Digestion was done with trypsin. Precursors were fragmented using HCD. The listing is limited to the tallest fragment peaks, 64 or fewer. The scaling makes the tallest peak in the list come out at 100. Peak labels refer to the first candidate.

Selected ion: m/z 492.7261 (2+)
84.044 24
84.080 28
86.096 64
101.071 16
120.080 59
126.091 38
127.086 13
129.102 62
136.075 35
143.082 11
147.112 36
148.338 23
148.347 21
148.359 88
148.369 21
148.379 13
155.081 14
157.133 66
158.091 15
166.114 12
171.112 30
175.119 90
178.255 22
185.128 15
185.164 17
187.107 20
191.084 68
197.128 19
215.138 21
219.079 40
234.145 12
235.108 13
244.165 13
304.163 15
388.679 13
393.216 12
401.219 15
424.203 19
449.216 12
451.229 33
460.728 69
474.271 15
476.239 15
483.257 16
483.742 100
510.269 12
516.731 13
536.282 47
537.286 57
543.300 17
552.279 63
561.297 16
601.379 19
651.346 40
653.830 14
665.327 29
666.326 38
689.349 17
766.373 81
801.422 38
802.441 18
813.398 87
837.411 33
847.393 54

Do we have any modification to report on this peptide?
Yes. To report: oxidation on M1.

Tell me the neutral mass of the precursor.
983.438 Da = 2 × (m/z − 1.00728).

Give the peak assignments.
y(1) +R: 175.119
y(2) +E: 304.163
y(3) +F: 451.229
y(4) +T: 552.279
y(5) +V: 651.346
y(6) +D: 766.373
y(7) +A: 837.411
b(2) +M(ox)A: 219.079
y(1)-NH3: 158.091
b(2)-CH4SO: 155.081
a(2): 191.084
precursor-CH4SO++: 460.728
imm E-H2O: 84.044
imm F: 120.080

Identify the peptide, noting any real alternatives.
{"M(ox)ADVTFER": 0.99}